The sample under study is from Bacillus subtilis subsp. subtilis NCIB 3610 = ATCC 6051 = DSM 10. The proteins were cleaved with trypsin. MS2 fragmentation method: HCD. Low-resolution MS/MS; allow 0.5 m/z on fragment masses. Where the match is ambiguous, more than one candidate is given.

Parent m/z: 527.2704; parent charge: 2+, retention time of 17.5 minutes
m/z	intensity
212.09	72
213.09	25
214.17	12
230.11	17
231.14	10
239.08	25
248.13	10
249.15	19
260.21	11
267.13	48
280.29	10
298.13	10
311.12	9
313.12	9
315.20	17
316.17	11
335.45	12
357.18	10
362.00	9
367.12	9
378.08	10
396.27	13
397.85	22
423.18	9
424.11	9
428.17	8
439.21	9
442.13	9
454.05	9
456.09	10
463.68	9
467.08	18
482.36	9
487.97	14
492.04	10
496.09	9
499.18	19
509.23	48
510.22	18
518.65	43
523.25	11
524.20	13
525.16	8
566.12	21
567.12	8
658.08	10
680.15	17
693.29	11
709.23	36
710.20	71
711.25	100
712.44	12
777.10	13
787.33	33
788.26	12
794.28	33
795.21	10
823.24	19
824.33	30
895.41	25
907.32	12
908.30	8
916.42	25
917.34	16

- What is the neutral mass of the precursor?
  Subtract 1.00728 from the m/z and multiply the result by 2: 1052.526 Da.

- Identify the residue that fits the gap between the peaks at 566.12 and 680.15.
  The spacing comes out at 114.03. That corresponds to asparagine (N), residue mass 114.04.

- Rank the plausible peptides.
  HEEAVNNIK
Chance of being right: 0.99

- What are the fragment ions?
  239.08 -> a(2), 260.21 -> y(2), 267.13 -> b(2), 378.08 -> b(3)-H2O, 467.08 -> b(4), 518.65 -> parent-H2O++, 566.12 -> b(5), 567.12 -> b(5) isotope, 680.15 -> b(6), 787.33 -> y(7), 788.26 -> y(7) isotope, 794.28 -> b(7), 795.21 -> b(7) isotope, 907.32 -> b(8), 908.30 -> b(8) isotope, 916.42 -> y(8), 917.34 -> y(8) isotope

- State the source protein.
  tRNA 5-hydroxyuridine methyltransferase (trmR, O32036), residues 91 to 99.

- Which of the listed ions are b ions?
  b2, b4, b5, b6, b7 and b8.

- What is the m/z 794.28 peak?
  Identity of m/z 794.28: b(7) - the first 7 residues (HEEAVNN), charge 1+.